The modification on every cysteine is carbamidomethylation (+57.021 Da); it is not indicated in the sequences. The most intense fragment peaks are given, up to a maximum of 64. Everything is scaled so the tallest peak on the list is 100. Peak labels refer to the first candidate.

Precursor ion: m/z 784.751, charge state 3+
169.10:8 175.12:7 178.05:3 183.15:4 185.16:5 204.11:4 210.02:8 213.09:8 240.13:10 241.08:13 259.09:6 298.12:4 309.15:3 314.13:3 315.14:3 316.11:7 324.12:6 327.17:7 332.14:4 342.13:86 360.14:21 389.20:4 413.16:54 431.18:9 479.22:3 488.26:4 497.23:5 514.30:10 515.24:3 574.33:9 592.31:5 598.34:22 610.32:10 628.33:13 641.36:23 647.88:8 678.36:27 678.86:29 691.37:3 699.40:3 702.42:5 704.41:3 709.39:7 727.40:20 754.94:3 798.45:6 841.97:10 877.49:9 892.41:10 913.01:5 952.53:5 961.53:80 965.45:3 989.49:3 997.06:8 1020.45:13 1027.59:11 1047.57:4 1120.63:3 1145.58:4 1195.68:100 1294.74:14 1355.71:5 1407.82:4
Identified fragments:
  169.10 internal AP
  175.12 y1
  240.13 internal APA
  241.08 b2-H2O
  259.09 b2
  327.17 internal PAAS
  332.14 a3
  342.13 b3-H2O
  360.14 b3
  389.20 internal SSTL
  413.16 b4-H2O
  431.18 b4
  514.30 y9 2+
  515.24 internal PAASST
  574.33 y5
  598.34 y11 2+
  647.88 y12 2+
  702.42 y6
  704.41 y13 2+
  754.94 y14 2+
  798.45 y15 2+
  841.97 y16 2+
  877.49 y17 2+
  913.01 y18 2+
  952.53 y19-H2O 2+
  961.53 y19 2+
  997.06 y20 2+
  1027.59 y9
  1047.57 y21 2+
  1195.68 y11
  1294.74 y12
  1407.82 y13
Candidate: [+42.0106]-SETAPAASSTLVPAPVEKPSSKR 99%
Modified residues: acetylation on the N-terminus
Formula: C101H170N28O36
Calculated monoisotopic mass: 2351.2333 Da
Explained intensity: 69%
Backbone bonds with an ion: 15 of 22
From protein: Histone H1t (H1-6, Q07133)
Order not shown by the fragments: S1-E2, P13-A14, P15-E17, P19-K22

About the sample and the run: Organism of origin: Mus musculus. Conditions of this sample: strain: E14TG2a embryonic stem cells; material: nuclear extract; genotype: control (no tagged E2F6); treatment: anti-HA immunoprecipitation. Instrument | Q Exactive Plus.